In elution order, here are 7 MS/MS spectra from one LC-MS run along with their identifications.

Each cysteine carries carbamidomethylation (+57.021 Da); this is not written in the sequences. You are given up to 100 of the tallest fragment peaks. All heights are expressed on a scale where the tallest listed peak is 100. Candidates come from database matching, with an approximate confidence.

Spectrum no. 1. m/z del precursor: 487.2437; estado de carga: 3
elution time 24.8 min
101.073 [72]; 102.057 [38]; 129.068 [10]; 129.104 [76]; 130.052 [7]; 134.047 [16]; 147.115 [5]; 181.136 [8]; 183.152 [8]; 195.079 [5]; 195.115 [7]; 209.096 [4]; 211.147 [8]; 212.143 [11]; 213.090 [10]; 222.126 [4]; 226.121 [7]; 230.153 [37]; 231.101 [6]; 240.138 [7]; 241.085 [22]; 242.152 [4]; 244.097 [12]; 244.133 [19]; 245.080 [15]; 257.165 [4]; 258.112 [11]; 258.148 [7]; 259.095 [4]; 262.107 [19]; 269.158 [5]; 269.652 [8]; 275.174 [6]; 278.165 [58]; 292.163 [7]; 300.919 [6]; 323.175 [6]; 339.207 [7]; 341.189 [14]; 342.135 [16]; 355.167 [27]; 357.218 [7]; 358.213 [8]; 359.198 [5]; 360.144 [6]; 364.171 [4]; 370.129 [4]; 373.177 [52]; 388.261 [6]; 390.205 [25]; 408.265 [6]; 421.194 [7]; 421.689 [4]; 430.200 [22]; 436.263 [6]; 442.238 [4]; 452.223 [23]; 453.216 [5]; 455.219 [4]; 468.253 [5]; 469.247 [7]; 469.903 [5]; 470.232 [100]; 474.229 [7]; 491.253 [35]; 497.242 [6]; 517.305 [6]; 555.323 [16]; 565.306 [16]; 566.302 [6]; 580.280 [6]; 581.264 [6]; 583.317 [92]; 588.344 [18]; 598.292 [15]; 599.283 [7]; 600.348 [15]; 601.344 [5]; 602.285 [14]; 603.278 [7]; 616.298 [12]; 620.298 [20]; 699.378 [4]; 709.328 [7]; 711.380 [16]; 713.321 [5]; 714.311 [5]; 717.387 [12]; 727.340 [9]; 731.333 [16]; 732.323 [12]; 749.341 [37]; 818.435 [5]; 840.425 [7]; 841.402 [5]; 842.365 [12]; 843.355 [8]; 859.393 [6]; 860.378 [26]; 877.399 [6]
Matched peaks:
- y1+ +D, 134.05
- y2+ +Q, 262.11
- y3+ +K, 390.21
- y4+ +T, 491.25
- y5+ +E, 620.30
- y6+ +E, 749.34
- y7+ +Q, 877.40
- b2+ +KD, 244.13
- b3+ +E, 373.18
- b4+ +P, 470.23
- b5+ +I, 583.32
- b5++, 292.16
- b6+ +Q, 711.38
- b7+ +E, 840.43
- y2-H2O+, 244.10
- y2-NH3+, 245.08
- y4-NH3+, 474.23
- y5-H2O+, 602.29
- y6-H2O+, 731.33
- y7-H2O+, 859.39
- y7-NH3+, 860.38
- y7-H2O++, 430.20
- b2-H2O+, 226.12
- b3-H2O+, 355.17
- b4-H2O+, 452.22
- b5-H2O+, 565.31
- a4+, 442.24
- a5+, 555.32
- internal-PI-CO, 183.15
- internal-PI, 211.15
- internal-TK-H2O, 212.14
- internal-ET-H2O, 213.09
- internal-TK, 230.15
- internal-ET, 231.10
- internal-EE-H2O, 241.09
- internal-IQ, 242.15
- internal-KQ, 257.17
- internal-QE, 258.11
- internal-EE, 259.10
- internal-PIQ, 339.21
- internal-ETK-H2O, 341.19
- internal-DEP, 342.14
- internal-TKQ, 358.21
- internal-ETK, 359.20
- internal-EET, 360.14
- internal-DEPI, 455.22
- internal-EPIQ, 468.25
- imm(Q), 101.07
- imm(E), 102.06
Rank 1: KDEPIQEETKQD - high
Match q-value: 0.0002

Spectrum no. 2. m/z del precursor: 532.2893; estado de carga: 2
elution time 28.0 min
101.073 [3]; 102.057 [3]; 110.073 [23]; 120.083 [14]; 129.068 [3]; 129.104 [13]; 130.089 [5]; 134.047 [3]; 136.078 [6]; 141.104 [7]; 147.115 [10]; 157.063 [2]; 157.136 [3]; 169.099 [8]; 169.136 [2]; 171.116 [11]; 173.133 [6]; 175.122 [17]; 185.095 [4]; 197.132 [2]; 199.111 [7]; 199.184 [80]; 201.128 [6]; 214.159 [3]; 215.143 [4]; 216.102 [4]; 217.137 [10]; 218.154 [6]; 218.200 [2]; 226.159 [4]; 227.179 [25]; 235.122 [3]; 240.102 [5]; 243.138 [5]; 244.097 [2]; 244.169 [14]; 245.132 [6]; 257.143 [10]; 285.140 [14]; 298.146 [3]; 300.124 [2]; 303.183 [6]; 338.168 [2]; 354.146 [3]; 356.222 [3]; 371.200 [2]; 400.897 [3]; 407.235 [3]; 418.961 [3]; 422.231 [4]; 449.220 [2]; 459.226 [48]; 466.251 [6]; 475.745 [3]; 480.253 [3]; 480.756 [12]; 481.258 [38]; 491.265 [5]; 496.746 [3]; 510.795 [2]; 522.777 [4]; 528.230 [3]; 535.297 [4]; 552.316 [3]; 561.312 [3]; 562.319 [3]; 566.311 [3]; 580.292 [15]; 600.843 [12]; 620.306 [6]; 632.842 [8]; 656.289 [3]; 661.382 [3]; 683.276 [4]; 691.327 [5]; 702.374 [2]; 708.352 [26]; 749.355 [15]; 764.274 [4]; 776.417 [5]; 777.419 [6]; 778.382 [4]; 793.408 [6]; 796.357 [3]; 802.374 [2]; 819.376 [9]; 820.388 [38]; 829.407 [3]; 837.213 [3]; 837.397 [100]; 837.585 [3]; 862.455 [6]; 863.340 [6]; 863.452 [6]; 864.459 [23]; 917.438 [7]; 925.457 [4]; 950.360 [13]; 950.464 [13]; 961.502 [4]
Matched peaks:
- y1+ +R, 175.12
- y2+ +Q, 303.18
- y3+ +Y, 466.25
- y4+ +N, 580.29
- y5+ +Q, 708.35
- y6+ +E, 837.40
- y7++ +I, 475.75
- b2+ +II, 227.18
- b3+ +E, 356.22
- y3-NH3+, 449.22
- y5-NH3+, 691.33
- a2+, 199.18
- internal-IEQ, 371.20
- imm(Q), 101.07
- imm(E), 102.06
- imm(Y), 136.08
Rank 1: IIEQNYQR - high
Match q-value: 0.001
Probably co-isolated: FPAEEQSTR/2 at m/z 532.76, with b2+ 245.13, y4+ 491.27, y5+ 620.31, y6+ 749.36, y7+ 820.39

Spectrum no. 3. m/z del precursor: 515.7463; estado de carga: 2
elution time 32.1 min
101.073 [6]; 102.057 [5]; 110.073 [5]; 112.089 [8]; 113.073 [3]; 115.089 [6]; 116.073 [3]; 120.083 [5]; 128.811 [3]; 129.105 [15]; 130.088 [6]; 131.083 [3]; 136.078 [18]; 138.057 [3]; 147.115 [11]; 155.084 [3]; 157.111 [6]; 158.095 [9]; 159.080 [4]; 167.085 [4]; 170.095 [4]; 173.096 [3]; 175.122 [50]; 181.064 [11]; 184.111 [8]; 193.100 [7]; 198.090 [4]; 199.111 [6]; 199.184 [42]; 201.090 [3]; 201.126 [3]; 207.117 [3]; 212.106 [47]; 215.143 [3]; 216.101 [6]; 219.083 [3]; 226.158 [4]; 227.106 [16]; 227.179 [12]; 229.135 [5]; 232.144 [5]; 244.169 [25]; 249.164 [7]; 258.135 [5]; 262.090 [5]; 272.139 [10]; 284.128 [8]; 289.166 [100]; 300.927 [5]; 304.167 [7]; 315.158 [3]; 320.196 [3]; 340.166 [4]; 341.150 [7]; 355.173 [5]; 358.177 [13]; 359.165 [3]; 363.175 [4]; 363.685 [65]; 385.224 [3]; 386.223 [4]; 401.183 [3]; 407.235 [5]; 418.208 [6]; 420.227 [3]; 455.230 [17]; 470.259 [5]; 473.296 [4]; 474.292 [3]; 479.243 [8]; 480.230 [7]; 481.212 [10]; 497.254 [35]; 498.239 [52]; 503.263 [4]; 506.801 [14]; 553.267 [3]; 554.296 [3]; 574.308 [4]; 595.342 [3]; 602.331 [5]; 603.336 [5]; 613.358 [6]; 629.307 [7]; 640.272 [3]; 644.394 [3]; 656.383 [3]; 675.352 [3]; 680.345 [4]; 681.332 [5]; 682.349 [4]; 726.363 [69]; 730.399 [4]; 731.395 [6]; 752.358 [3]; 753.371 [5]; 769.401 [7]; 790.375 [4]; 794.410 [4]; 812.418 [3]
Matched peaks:
- y1+ +K, 147.12
- y2+ +P, 244.17
- y3+ +Y, 407.24
- y6+ +SQF, 769.40
- b2+ +NM(ox), 262.09
- y1-H2O+, 129.11
- y1-NH3+, 130.09
- y2-H2O+, 226.16
- b2-CH4SO+, 198.09
- imm(Q), 101.07
- imm(F), 120.08
- imm(Y), 136.08
Rank 1: NM(ox)SQFYPK - fairly high
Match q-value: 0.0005

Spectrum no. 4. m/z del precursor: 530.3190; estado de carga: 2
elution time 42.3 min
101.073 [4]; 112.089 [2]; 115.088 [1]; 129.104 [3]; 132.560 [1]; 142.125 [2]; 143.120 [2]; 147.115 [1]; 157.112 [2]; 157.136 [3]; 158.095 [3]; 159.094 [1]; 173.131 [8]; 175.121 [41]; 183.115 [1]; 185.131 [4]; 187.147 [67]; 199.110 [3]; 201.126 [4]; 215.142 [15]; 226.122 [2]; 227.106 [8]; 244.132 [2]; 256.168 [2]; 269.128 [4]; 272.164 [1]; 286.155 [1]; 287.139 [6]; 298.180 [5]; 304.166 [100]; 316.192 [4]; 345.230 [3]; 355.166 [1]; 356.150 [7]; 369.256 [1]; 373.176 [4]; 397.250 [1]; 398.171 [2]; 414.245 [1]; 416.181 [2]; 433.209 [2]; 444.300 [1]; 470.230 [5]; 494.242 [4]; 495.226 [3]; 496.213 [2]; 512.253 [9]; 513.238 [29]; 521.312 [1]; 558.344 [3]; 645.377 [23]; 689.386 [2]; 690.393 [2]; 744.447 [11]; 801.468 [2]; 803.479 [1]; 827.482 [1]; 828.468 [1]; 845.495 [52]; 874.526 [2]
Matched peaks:
- y1+ +R, 175.12
- y3+ +GL, 345.23
- y4+ +V, 444.30
- y5+ +N, 558.34
- y6+ +S, 645.38
- y7+ +V, 744.45
- y8+ +T, 845.50
- b2+ +TI, 215.14
- b3+ +T, 316.19
- y1-H2O+, 157.11
- y1-NH3+, 158.10
- y8-H2O+, 827.48
- y8-NH3+, 828.47
- y8-H2O++, 414.25
- b3-H2O+, 298.18
- b4-H2O+, 397.25
- a2+, 187.15
- prec-H2O++, 521.31
- internal-TV-CO, 173.13
- internal-TV-H2O, 183.12
- internal-TV, 201.13
- imm(R-NH3), 112.09
Rank 1: TITVSNVGLR - high
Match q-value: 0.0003

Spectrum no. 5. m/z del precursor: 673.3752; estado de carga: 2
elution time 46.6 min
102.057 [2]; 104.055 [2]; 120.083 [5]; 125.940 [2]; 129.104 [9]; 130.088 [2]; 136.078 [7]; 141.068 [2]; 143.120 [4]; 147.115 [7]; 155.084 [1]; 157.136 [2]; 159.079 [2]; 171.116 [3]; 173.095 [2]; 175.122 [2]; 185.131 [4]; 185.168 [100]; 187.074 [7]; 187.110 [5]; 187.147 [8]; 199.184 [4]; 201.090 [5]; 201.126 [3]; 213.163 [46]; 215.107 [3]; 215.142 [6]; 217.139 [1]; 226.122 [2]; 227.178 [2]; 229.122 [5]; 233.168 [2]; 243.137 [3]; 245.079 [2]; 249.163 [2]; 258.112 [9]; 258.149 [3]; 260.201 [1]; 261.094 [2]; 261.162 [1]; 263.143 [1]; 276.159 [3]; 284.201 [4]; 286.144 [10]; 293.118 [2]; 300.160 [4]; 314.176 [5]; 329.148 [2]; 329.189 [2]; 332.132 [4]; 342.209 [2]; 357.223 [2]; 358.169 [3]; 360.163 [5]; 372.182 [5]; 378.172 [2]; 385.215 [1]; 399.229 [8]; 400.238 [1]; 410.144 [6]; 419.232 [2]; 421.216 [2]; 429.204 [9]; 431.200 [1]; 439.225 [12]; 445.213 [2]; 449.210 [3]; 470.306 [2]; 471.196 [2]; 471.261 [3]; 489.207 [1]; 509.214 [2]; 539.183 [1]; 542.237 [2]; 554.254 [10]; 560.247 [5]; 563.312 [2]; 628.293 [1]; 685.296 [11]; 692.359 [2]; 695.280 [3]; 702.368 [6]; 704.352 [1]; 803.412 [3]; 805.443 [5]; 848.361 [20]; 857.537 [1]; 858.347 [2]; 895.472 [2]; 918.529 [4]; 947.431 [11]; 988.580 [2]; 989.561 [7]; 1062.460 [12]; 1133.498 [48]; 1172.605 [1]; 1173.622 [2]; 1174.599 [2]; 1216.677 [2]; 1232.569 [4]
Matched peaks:
- y1+ +K, 147.12
- y5+, 563.31
- y6+ +E, 692.36
- y7+ +I, 805.44
- y8+ +I, 918.53
- y9+ +A, 989.56
- b2+ +GE, 187.07
- b3+ +A, 258.11
- y1-H2O+, 129.10
- y1-NH3+, 130.09
- a2+, 159.08
- imm(E), 102.06
Rank 1: GEAVAIIETTDVK - fairly high
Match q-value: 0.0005
Probably co-isolated: LVADVYMDYEK/2 at m/z 673.33, with b2+ 213.16, y2+ 276.16, b3+ 284.20, b4+ 399.23, y3+ 439.23, y4+ 554.25, y5+ 685.30, y6+ 848.36, y7+ 947.43, y8+ 1062.46, y9+ 1133.50, y10+ 1232.57

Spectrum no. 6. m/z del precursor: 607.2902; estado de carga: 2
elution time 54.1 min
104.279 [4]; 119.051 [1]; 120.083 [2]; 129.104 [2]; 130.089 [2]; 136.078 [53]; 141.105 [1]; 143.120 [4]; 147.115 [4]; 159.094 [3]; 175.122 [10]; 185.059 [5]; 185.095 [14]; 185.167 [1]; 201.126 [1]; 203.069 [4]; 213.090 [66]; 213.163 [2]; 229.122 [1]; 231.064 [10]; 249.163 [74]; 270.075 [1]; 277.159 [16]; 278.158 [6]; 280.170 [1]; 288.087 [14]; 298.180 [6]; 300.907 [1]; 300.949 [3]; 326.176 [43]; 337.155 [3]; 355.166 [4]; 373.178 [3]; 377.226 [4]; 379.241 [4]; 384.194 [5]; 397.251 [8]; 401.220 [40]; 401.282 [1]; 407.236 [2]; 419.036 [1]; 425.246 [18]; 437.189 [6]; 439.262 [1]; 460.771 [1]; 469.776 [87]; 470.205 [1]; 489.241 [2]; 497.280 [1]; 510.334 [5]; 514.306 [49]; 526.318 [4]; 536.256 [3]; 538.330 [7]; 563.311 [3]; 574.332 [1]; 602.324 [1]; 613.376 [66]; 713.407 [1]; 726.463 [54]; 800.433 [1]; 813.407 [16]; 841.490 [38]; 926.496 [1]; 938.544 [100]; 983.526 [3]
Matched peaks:
- y1+ +K, 147.12
- y2+ +M, 278.16
- y3+ +V, 377.23
- y4+ +W, 563.31
- y6+ +SY, 813.41
- y7+ +I, 926.50
- y8+ +G, 983.53
- b2+ +DD, 231.06
- b3+ +G, 288.09
- y1-H2O+, 129.10
- y1-NH3+, 130.09
- b3-H2O+, 270.08
- a2+, 203.07
- imm(Y), 136.08
- imm(W), 159.09
Rank 1: DDGISYWVMK - fairly high
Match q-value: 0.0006

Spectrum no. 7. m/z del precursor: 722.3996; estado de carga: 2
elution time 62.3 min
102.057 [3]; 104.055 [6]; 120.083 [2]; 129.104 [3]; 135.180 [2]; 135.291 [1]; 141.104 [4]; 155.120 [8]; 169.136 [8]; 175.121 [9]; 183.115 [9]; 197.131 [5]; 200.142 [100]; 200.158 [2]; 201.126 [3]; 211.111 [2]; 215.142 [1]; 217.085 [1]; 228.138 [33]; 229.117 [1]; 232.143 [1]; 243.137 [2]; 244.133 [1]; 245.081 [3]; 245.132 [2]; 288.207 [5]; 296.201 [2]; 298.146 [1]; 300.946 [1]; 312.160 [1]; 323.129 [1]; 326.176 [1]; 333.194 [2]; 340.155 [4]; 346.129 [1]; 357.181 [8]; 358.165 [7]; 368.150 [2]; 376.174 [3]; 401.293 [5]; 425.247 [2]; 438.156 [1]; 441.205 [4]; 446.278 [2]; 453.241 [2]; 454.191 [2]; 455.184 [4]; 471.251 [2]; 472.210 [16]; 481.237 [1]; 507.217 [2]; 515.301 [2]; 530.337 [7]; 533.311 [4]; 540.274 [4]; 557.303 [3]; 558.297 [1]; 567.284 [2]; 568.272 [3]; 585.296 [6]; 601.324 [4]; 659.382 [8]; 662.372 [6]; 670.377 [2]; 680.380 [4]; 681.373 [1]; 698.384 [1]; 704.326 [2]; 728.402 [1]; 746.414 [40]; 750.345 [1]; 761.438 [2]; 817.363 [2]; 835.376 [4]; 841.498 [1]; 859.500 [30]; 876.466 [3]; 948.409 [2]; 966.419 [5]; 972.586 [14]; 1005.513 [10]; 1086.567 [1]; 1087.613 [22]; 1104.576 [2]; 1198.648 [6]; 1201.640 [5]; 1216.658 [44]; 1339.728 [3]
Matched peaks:
- y1+ +R, 175.12
- y2+ +L, 288.21
- y3+ +I, 401.29
- y4+ +E, 530.34
- y5+ +E, 659.38
- y6+ +S, 746.41
- y7+ +L, 859.50
- y8+ +L, 972.59
- y9+ +D, 1087.61
- y10+ +E, 1216.66
- b2+ +NI, 228.14
- b3+ +E, 357.18
- b4+ +D, 472.21
- b5+ +L, 585.30
- b6+ +L, 698.38
- y6-H2O+, 728.40
- y10-H2O+, 1198.65
- b2-NH3+, 211.11
- b3-NH3+, 340.16
- b4-NH3+, 455.18
- b5-H2O+, 567.28
- b5-NH3+, 568.27
- a2+, 200.14
- a5+, 557.30
- internal-LS-H2O, 183.12
- internal-LS, 201.13
- internal-IE-CO, 215.14
- internal-SE, 217.09
- internal-IE, 243.14
- internal-ED, 245.08
- internal-SEE, 346.13
- internal-IED, 358.17
- internal-IEDL, 471.25
- imm(E), 102.06
Rank 1: NIEDLLSEEILR - high
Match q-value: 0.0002

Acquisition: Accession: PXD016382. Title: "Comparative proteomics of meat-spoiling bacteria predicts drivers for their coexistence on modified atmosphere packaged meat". Recorded for this sample: material: bacterial cells; medium: meat simulation medium; time: exponential growth phase. Proteins were proteolysed with trypsin. Precursors were fragmented using HCD; instrument: Q Exactive HF-X.